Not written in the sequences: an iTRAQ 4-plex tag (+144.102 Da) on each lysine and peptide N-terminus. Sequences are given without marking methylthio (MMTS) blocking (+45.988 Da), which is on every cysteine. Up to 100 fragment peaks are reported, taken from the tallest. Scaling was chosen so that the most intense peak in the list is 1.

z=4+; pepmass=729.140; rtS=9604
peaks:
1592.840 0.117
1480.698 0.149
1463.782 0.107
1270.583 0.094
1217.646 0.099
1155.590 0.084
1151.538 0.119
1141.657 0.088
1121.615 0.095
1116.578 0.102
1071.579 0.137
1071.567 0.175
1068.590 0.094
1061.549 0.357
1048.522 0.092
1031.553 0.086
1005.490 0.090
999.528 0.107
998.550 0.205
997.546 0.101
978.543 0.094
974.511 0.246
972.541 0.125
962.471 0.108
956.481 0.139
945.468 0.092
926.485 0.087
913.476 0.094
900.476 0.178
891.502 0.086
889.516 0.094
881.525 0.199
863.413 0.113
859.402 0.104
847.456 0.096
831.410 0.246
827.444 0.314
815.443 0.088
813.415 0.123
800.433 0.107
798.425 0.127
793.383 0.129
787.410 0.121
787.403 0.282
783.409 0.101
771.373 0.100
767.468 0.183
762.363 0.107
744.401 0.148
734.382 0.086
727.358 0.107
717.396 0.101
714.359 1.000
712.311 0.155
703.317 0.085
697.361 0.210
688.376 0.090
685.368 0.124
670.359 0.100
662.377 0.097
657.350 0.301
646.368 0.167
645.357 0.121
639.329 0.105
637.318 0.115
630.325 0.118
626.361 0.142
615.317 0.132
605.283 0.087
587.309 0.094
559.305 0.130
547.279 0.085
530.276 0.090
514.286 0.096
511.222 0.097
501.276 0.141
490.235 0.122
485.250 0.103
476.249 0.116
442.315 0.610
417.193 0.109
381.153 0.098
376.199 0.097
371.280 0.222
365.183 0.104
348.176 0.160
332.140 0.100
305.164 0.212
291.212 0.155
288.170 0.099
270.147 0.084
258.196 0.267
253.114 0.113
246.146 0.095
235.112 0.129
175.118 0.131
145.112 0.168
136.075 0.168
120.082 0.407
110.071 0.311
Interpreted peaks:
- y1, 175.118
- y3, 485.250
- y6, 714.359
- y7, 827.444
- y8, 974.511
- y9, 1061.549
- b1, 258.196
- b2, 371.280
- b3, 442.315
- b6, 767.468
- b7, 881.525
- b12, 1463.782
- b13, 1592.840
- y2-NH3, 305.164
- y5-H2O, 639.329
- y8-H2O, 956.481
- b20-H2O 2+, 1155.590
- HNE internal, 381.153
- H immonium, 110.071
- F immonium, 120.082
- Y immonium, 136.075
Possible sequences:
1) LLAPLDNPPHHNEFISFLGATYFR [0.99]
Molecular formula: C135[13C]3H201N34[15N]O35; Theoretical neutral mass: 2912.5095 Da; Intensity explained: 36%; Cleavages seen: 13 of 23; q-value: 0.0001; Protein: Glucans biosynthesis protein G (DN052_02200, A0A2W1KJE1); Measured neutral mass: 2912.531 Da; Residues whose order the peaks leave open: P4-D6, P8-N12, F14-I15, G19-T21, Y22-F23

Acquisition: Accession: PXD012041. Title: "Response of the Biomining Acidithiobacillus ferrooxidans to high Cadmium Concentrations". Origin (species): Acidithiobacillus ferrooxidans ATCC 53993. Experimental condition: strain: ATCC 53993; material: cells; itraq mix: control (114), adapted to 100 mM CdSO4 (115), 60 min shock in 75 mM CdSO4 (116). Cleavage enzyme: trypsin. Instrument of acquisition: TripleTOF 5600.